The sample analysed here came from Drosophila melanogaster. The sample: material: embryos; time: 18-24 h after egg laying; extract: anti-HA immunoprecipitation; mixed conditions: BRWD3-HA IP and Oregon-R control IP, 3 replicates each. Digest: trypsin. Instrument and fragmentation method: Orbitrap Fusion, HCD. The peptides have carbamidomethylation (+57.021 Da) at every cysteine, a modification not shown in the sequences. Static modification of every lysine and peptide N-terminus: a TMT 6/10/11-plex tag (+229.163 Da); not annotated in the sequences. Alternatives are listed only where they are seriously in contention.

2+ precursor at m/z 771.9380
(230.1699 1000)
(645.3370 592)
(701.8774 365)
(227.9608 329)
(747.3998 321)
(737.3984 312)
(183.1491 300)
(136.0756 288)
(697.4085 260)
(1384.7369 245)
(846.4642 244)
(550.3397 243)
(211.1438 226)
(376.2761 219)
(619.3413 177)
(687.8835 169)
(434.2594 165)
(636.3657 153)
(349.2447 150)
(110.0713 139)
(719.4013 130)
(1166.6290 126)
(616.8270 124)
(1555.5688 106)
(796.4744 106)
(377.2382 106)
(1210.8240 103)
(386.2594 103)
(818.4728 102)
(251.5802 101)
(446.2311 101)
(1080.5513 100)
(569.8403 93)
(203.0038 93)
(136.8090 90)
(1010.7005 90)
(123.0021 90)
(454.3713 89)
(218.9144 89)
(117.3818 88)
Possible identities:
- FGANQVFSSK, probability 0.99
Elemental formula: C65[13C]8H113N15[15N]2O19 | Calculated monoisotopic mass: 1541.8608 Da | Error: +0.4 ppm | Intensity explained: 42% | Organism: Drosophila melanogaster | Order taken from the database: A3-N4
Fragment matches: 376.2761 y1, 550.3397 y3, 697.4085 y4, 796.4744 y5, 1166.6290 y9, 377.2382 b1, 434.2594 b2, 619.3413 b4, 747.3998 b5, 846.4642 b6, 349.2447 a1, 719.4013 a5, 818.4728 a6, 230.1699 intact tag